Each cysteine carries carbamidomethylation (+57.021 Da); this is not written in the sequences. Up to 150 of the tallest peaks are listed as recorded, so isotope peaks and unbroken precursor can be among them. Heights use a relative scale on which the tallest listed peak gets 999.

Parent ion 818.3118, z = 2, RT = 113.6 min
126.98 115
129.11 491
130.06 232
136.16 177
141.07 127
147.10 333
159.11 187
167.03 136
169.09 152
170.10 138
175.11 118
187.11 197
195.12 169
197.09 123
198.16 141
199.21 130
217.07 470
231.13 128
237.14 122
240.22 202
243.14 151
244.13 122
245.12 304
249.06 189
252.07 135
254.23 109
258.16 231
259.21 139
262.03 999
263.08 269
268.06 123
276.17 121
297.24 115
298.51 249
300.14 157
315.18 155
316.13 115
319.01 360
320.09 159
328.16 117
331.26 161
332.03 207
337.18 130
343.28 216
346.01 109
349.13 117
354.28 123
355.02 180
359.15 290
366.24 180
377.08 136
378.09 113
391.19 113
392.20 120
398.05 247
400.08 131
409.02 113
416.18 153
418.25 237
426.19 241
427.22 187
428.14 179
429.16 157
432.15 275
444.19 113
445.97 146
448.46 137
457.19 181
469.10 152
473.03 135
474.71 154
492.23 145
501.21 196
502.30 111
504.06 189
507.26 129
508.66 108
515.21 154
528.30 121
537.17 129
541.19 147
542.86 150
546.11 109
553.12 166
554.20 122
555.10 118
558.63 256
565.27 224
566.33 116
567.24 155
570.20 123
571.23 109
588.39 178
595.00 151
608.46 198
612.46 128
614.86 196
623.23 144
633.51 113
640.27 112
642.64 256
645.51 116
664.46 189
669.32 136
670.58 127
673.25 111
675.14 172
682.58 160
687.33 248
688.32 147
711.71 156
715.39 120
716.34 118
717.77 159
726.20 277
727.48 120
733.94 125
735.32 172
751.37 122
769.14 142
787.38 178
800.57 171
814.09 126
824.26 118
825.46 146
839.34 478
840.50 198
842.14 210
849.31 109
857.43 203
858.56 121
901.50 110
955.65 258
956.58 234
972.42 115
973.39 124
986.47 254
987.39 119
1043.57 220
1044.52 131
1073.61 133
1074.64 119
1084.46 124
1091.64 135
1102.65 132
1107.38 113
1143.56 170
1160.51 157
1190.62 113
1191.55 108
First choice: M(ox)NSSFLS(ph)SSS(ph)IGDK, about even; M(ox)NSSFLS(ph)SS(ph)SIGDK, less likely; M(ox)NSSFLSS(ph)SS(ph)IGDK, less likely; M(ox)NSSFLS(ph)S(ph)SSIGDK, less likely
Same sequence; the site is what is uncertain.
Neutral mass: 1634.609 Da
Peak labels, taking the likeliest candidate: 147.10 (y1); 319.01 (y3); 432.15 (y4); 349.13 (b3); 129.11 (y1-H2O); 501.21 (y5-H3PO4); 332.03 (b3-NH3); 245.12 (b2-NH3 or y2-NH3); 262.03 (y2 or b2)

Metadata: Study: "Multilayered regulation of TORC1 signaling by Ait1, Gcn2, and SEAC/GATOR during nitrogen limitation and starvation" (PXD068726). The specimen is from Saccharomyces cerevisiae. For digestion, trypsin was used. Instrument of acquisition: Orbitrap Fusion Lumos. MS2 resolution: low (0.5 m/z tolerance).